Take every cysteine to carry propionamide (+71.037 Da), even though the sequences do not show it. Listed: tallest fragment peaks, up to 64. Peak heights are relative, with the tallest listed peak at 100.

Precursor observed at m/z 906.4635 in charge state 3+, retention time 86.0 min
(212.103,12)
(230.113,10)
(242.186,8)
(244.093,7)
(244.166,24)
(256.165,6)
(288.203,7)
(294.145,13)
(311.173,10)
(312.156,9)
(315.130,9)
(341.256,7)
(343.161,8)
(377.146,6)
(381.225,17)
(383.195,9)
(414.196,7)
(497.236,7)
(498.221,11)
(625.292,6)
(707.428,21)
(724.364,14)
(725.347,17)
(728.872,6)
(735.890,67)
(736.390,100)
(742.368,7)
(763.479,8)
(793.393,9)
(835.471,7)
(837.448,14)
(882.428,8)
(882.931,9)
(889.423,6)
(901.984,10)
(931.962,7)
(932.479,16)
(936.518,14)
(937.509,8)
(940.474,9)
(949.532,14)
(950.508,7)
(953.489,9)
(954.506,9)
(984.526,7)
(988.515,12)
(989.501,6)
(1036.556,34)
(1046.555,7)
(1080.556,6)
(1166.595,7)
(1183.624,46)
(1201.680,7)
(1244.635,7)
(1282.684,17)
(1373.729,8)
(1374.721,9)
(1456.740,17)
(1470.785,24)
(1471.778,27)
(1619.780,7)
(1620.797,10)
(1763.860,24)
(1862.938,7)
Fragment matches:
244.166  y2
381.225  y3
707.428  y7
835.471  y8
949.532  y9
1036.556  y10
1183.624  y11
1282.684  y12
1456.740  y13
728.872  y13^2
1619.780  y14
1763.860  y16
882.428  y16^2
1862.938  y17
931.962  y17^2
988.515  y18^2
1244.635  y23^2
230.113  b2
742.368  b7
932.479  y9-17
1166.595  y11-17
212.103  b2-18
311.173  b3-18
312.156  b3-17
383.195  b4-17
497.236  b5-18
498.221  b5-17
625.292  b6-18
724.364  b7-18
725.347  b7-17
837.448  b8-18
936.518  b9-18
937.509  b9-17
1080.556  b11-18
244.093  int(DQ)
315.130  int(ADQ)
343.161  int(DQV)
414.196  int(VADQ)
882.931  y16^2 M+1
1620.797  y14 M+1
ID: QTVADQVLVGSYCVFSNQGGLVHPK (prob. 0.99)
PTMs: only the fixed ones | Formula: C120H189N33O37S | Backbone bonds with an ion: 14 of 24 | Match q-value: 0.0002 | Protein match: Eukaryotic translation initiation factor 6 (EIF6, P56537) | Protein positions: 140-164 | Precursor neutral mass: 2716.369 Da | Order taken from the database: Q1-T2, V3-V7, G10-S11, G19-V22, P24-K25

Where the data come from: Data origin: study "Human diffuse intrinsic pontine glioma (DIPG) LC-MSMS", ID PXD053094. Sample: Homo sapiens. Experimental condition: material: anti-Flag immunoprecipitate from whole-cell lysate; extract: Flag affinity pull-down, SDS-PAGE gel bands. Digestion: trypsin. Setup: Q Exactive HF, HCD.